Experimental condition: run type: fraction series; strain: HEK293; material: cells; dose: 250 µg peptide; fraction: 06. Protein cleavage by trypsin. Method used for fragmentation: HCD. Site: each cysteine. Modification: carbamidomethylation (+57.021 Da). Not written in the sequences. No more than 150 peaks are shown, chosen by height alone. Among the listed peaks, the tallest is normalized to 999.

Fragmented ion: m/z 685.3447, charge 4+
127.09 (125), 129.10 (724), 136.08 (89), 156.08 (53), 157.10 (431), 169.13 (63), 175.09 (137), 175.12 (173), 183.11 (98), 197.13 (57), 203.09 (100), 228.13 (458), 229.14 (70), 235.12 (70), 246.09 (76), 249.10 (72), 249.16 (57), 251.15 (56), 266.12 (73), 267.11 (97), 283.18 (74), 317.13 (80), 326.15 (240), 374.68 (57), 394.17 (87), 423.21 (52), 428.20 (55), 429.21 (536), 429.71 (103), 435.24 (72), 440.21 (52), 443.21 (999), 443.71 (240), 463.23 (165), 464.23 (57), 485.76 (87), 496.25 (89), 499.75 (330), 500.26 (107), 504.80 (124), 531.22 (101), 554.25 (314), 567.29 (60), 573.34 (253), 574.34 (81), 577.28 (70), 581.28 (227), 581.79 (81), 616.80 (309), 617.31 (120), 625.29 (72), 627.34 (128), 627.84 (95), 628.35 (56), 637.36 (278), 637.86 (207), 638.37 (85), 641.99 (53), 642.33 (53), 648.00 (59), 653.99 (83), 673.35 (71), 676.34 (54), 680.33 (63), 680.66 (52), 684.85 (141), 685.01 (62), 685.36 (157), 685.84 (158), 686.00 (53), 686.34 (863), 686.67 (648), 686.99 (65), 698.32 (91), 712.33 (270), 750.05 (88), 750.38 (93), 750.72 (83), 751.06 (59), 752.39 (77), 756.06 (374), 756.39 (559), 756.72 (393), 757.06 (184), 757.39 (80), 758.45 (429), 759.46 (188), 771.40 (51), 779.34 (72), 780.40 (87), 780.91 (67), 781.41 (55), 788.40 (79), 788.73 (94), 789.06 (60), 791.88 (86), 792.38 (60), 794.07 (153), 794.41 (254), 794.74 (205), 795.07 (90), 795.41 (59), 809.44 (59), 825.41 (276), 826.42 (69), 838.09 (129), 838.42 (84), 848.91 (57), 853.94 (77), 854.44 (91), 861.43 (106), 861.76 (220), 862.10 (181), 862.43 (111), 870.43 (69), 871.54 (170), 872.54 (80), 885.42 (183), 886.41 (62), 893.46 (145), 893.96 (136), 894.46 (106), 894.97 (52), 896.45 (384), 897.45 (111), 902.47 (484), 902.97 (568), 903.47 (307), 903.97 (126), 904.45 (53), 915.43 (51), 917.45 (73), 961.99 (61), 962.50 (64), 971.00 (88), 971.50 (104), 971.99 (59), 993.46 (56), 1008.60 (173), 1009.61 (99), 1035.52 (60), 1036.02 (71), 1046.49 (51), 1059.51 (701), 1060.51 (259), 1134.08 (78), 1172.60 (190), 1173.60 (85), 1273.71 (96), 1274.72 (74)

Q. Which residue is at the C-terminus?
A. Arginine (R)

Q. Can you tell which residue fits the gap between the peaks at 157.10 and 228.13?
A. With a residue mass of 71.04, alanine (A) matches the gap of 71.03.

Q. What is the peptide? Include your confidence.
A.
1. GVAMNPVEHPFGGGN(deam)HQHIGKPSTIR | 98%

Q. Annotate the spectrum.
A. 129.10 -> a2, 902.97 -> y17^2 13C, 756.39 -> y21^3 13C, 902.47 -> y17^2, 228.13 -> b3, 157.10 -> b2, 758.45 -> y7, 756.72 -> y21^3 13C2, 756.06 -> y21^3, 903.47 -> y17^2 13C2, 637.36 -> y11^2, 794.41 -> y22^3 13C, 573.34 -> y5, 581.28 -> b11-H2O^2, 861.76 -> y24^3 13C, 637.86 -> y11^2 13C, 794.74 -> y22^3 13C2, 759.46 -> y7 13C, 757.06 -> y21^3 13C3, 862.10 -> y24^3 13C2, 1008.60 -> y9, 175.12 -> y1, 871.54 -> y8, 463.23 -> internal PVEH, 794.07 -> y22^3, 893.46 -> y17-H2O^2, 893.96 -> y17-H2O^2 13C, 903.97 -> y17^2 13C3, 504.80 -> y9^2, 862.43 -> y24^3 13C3, 894.46 -> y17-H2O^2 13C2, 861.43 -> y24^3, 971.50 -> y18^2 13C, 531.22 -> internal PFGGGN(deam), 1009.61 -> y9 13C, 1273.71 -> y11, 854.44 -> y16^2 13C, 795.07 -> y22^3 13C3, 971.00 -> y18^2, 780.40 -> y15^2, 638.37 -> y11^2 13C2, 574.34 -> y5 13C, 581.79 -> b11-H2O^2 13C, 317.13 -> internal AMN, 872.54 -> y8 13C, 853.94 -> y16^2, 283.18 -> internal GKP, 1274.72 -> y11 13C, 1036.02 -> y19^2 13C, 229.14 -> b3 13C, 962.50 -> y18-H2O^2 13C, 961.99 -> y18-H2O^2, 1035.52 -> y19^2, 971.99 -> y18^2 13C2, 464.23 -> internal PVEH 13C, 894.97 -> y17-H2O^2 13C3, 771.40 -> y15-H2O^2

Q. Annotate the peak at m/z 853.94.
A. The peak at m/z 853.94 is y16^2: the last 16 residues (FGGGNHQHIGKPSTIR), charge 2+.

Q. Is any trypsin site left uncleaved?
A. Count: 0.

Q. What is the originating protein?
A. Large ribosomal subunit protein uL2 (RPL8, P62917), residues 201 to 226.

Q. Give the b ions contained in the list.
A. b2 and b3.